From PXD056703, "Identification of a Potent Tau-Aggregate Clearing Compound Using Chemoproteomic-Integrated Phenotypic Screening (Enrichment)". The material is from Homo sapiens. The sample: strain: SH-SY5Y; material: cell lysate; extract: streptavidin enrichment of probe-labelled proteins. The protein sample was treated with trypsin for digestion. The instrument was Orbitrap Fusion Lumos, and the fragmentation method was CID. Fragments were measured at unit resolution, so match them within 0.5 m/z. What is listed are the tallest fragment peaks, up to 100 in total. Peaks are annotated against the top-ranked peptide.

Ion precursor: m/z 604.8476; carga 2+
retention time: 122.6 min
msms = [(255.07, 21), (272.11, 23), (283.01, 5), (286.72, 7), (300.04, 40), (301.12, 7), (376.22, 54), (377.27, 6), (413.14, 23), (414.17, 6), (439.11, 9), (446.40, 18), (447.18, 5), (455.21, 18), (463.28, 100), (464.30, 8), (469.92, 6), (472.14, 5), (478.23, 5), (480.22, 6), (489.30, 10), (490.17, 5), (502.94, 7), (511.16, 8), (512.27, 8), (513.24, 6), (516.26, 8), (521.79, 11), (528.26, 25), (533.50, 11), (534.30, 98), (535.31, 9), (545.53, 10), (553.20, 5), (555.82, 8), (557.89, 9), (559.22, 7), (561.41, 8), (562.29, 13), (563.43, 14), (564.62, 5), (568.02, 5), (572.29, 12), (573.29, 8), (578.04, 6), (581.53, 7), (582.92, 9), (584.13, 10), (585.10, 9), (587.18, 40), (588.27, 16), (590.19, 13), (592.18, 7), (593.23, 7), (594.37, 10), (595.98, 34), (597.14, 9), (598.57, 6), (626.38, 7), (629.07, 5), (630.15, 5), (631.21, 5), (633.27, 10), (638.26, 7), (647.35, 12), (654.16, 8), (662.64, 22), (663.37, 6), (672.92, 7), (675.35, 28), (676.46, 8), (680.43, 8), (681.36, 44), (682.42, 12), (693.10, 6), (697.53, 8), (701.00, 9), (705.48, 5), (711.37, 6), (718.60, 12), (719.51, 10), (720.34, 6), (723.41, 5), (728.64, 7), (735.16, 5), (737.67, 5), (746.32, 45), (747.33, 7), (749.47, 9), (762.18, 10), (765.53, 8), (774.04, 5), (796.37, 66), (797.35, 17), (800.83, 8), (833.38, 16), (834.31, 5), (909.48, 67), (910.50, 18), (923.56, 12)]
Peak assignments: 376.22: y1 +K[TMT6plex], 463.28: y2 +S, 534.30: y3 +A, 681.36: y4 +F, 796.37: y5 +D, 909.48: y6 +L, 455.21: y6^2, 300.04: b2 +WL, 413.14: b3 +L, 528.26: b4 +D, 675.35: b5 +F, 746.32: b6 +A, 833.38: b7 +S, 516.26: y3-H2O, 663.37: y4-H2O, 272.11: a2, 647.35: a5, 595.98: precursor-H2O^2, 377.27: y1+i, 414.17: b3+i, 464.30: y2+i, 535.31: y3+i, 676.46: b5+i, 682.42: y4+i, 747.33: b6+i, 797.35: y5+i, 834.31: b7+i, 910.50: y6+i
ID: WLLDFASK[TMT6plex] (prob. 0.99)
Precursor mass error: +0.2 ppm
Bonds covered: 6 of 7
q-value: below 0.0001
Protein: Long-chain-fatty-acid--CoA ligase 1 (ACSL1, P33121)
Position in protein: 388-395
Protein's organism: Homo sapiens
Residues whose order the peaks leave open: W1-L2